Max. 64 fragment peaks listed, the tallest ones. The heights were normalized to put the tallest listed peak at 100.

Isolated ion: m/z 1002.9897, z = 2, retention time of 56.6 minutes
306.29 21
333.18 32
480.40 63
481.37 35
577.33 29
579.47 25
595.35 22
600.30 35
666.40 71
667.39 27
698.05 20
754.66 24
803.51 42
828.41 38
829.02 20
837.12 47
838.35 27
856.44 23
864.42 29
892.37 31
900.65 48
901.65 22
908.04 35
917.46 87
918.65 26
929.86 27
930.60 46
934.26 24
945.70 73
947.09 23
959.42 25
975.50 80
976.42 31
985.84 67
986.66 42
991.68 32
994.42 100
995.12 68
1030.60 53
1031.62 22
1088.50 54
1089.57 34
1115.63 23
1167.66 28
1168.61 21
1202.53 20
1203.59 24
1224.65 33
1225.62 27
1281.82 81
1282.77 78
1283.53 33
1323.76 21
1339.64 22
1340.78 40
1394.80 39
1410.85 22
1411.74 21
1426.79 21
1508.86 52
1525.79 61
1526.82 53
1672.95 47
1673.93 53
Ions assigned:
- y2, 333.18
- y3, 480.40
- y4, 579.47
- y5, 666.40
- y6, 803.51
- y7, 917.46
- y8, 1030.60
- y9, 1167.66
- y10, 1224.65
- y11, 1281.82
- y12, 1394.80
- y12 2+, 698.05
- y13, 1508.86
- y14 2+, 828.41
- y16 2+, 945.70
- b9, 975.50
- b10, 1088.50
- b11, 1202.53
- b12, 1339.64
- b13, 1426.79
- b14, 1525.79
- b15, 1672.95
- b15 2+, 837.12
- precursor-H2O 2+, 994.42
- y5 13C, 667.39
- y7 13C, 918.65
- b9 13C, 976.42
- y8 13C, 1031.62
- b10 13C, 1089.57
- y9 13C, 1168.61
- y10 13C, 1225.62
- y11 13C, 1282.77
- b14 13C, 1526.82
- b15 13C, 1673.93
Best match: DYAFNLGGHINHSVFWK
Confidence: 99%
Modified residues: none
Chemical formula: C95H129N25O24
Monoisotopic mass: 2003.9642 Da
Mass error: +0.3 ppm
Share of listed intensity explained: 63%
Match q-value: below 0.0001
From protein: Superoxide dismutase (H641_09648, U1ETJ6)
Protein positions: 65-81
Order not shown by the fragments: Y2-A3, W16-K17

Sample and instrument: organism=Cutibacterium granulosum DSM 20700. Proteolytic enzyme: trypsin. Measured on Orbitrap Fusion Lumos (CID). Low-resolution MS/MS; allow 0.5 m/z on fragment masses.